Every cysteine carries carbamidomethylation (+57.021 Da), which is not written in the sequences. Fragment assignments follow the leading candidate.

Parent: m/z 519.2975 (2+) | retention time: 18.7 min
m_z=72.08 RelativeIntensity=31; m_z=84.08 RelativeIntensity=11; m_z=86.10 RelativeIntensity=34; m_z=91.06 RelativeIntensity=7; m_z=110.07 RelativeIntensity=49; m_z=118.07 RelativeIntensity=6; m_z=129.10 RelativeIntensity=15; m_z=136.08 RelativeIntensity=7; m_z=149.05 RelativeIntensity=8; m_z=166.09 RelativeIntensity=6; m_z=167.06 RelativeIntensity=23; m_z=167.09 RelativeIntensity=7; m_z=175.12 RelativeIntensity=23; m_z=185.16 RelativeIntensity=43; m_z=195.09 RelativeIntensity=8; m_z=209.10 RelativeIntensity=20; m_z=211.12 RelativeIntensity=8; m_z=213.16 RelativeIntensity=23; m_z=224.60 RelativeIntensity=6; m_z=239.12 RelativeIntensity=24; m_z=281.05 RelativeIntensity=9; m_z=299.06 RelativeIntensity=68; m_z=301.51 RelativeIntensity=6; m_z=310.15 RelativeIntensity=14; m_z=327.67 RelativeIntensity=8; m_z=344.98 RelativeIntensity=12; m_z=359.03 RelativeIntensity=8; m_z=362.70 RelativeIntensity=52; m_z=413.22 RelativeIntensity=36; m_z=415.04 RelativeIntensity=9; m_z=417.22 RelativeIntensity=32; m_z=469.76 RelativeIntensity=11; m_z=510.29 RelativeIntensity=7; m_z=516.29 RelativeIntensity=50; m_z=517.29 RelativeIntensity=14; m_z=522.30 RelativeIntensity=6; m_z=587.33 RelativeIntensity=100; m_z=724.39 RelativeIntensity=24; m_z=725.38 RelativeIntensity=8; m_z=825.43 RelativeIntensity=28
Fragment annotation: 175.12 y1, 417.22 y4, 516.29 y5, 587.33 y6, 724.39 y7, 362.70 y7^2+, 825.43 y8, 413.22 y8^2+, 469.76 y9^2+, 213.16 b2, 522.30 b5, 185.16 a2, 510.29 prec-18^2+, 209.10 int(HA), 211.12 int(TH-28), 239.12 int(TH), 310.15 int(THA), 72.08 imm(V), 86.10 imm(L/I), 110.07 imm(H)
Leading candidate: VLTHAVGANR - 99%
Modified residues: none; Calculated mass: 1036.5778 Da; Precursor mass error: +2.6 ppm; Bond coverage: 7 of 9; Precursor neutral mass: 1036.580 Da; Order not fixed by the main ion series: G7-N9

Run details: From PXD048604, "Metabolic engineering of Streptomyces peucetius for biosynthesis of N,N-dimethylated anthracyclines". The biological source of the sample is Streptomyces peucetius subsp. caesius. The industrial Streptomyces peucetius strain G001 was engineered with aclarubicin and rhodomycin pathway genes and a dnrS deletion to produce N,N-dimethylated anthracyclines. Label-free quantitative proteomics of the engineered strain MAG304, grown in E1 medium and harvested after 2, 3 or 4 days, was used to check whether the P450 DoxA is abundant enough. The protease used was trypsin. MS/MS on Q Exactive HF, fragmentation by HCD.